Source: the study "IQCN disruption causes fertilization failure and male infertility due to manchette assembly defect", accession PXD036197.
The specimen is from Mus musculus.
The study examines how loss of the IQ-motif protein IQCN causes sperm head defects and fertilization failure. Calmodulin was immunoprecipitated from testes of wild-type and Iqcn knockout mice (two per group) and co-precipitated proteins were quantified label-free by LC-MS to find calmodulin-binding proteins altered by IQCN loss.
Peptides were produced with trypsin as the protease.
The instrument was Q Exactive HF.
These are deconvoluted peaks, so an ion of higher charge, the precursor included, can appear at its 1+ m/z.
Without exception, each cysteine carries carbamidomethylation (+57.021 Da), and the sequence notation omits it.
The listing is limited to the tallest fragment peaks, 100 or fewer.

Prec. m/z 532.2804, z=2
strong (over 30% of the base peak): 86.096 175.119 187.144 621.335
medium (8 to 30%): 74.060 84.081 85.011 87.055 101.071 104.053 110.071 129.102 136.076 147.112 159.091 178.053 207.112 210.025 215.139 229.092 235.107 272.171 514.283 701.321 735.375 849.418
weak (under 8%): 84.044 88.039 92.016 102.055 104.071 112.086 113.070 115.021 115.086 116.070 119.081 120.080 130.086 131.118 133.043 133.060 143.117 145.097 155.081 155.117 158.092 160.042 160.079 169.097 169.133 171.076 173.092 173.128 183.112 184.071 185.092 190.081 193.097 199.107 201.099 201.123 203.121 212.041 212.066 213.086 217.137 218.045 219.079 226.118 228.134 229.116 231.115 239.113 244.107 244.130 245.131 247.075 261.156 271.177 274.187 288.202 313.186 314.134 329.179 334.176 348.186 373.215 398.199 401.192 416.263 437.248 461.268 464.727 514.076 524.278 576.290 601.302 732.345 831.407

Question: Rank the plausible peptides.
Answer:
- TLNNPSYVR [high, 99%]

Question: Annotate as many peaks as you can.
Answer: 74.060 -> a(1)+ | 86.096 -> imm. L/I | 87.055 -> imm. N | 112.086 -> imm. R-NH3 | 136.076 -> imm. Y | 158.092 -> y(1)-NH3+ | 175.119 -> y(1)+ | 185.092 -> internal PS | 187.144 -> a(2)+ | 201.099 -> internal NN-CO | 215.139 -> b(2)+ | 228.134 -> internal LN | 229.092 -> internal NN | 274.187 -> y(2)+ | 329.179 -> b(3)+ | 437.248 -> y(3)+ | 524.278 -> y(4)+ | 621.335 -> y(5)+ | 735.375 -> y(6)+ | 831.407 -> y(7)-H2O+ | 849.418 -> y(7)+

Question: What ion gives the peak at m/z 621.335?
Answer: The signal at m/z 621.335 corresponds to y(5)+, namely the last 5 residues (PSYVR), charge 1+.

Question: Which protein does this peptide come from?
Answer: Stabilizer of axonemal microtubules 4 (Saxo4, Q148A4), residues 322 to 330.

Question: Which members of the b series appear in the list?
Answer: b2 and b3.

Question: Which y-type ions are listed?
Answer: y1, y2, y3, y4, y5, y6 and y7.